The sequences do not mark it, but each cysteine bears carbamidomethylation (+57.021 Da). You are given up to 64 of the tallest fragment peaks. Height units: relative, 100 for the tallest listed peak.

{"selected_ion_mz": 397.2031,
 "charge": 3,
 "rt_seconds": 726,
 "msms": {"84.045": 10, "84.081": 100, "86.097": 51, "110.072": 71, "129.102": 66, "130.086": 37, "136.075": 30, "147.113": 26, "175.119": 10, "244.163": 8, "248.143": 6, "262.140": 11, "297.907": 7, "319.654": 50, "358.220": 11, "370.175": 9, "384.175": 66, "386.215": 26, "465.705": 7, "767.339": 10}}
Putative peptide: RTGAHDEYIK
Match confidence: near certain, 99%
Alternatives: none close
Calculated mass: 1188.5887 Da
Precursor error: -1.1 ppm
Intensity explained: 93%
Bonds covered: 6 of 9
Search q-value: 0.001
Source protein: Uncharacterized protein (DPMN_008498, A0A9D4N0I6)
Protein positions: 305-314
Measured neutral mass: 1188.587 Da
Marked peaks:
147.113	y1
386.215	b4
262.140	b5^2
319.654	b6^2
767.339	b7
384.175	b7^2
465.705	b8^2
129.102	y1-H2O
130.086	y1-NH3
358.220	a4
84.045	immonium E-H2O
84.081	immonium K-NH3
86.097	immonium L/I
110.072	immonium H
136.075	immonium Y

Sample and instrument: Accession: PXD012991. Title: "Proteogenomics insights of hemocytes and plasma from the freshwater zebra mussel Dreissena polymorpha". The sample was prepared from Dreissena polymorpha. The sample was digested using trypsin. The data come from Q Exactive.